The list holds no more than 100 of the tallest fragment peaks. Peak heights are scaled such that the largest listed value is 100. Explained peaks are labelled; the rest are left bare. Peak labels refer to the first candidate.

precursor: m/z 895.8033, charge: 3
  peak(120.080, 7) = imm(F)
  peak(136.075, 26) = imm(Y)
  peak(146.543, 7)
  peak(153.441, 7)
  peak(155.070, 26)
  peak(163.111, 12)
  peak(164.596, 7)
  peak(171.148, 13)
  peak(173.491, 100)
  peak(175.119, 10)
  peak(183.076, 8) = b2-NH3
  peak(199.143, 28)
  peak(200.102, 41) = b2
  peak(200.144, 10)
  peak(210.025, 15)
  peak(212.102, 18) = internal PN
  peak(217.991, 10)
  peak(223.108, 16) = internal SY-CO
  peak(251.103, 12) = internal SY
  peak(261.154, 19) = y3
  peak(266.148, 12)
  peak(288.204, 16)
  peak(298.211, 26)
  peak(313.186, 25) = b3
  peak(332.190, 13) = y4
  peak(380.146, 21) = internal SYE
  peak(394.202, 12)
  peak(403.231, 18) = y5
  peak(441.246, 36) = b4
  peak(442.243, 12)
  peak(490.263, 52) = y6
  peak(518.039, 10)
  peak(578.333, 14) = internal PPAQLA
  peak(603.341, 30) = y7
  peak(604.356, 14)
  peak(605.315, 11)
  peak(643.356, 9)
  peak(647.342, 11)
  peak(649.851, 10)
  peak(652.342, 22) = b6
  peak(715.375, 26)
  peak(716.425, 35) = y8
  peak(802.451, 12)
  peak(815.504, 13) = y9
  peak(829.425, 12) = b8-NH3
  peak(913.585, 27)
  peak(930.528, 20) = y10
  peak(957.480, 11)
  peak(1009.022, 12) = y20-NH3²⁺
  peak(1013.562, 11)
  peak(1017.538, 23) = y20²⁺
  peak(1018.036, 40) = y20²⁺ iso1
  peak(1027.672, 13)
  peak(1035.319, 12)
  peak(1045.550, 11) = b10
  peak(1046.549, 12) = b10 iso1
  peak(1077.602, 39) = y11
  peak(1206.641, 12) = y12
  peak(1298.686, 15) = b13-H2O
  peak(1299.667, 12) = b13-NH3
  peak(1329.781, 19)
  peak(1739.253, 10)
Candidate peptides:
1) AQLQPNPPAQLASYEFDVLISAAGGK - confident
PTMs: none
Theoretical neutral mass: 2684.3810 Da
Share of listed intensity explained: 54%
Organism: Mus musculus
Observed mass: 2684.388 Da
Order not fixed by the main ion series: A1-Q2, P5-N6, P7-Q10, L11-Y14, G24-K26

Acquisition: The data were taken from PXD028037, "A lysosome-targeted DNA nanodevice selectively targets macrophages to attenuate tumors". In terms of species, the sample is from Mus musculus. The digest was prepared with trypsin. Recorded with HCD fragmentation (instrument: Orbitrap Fusion Lumos).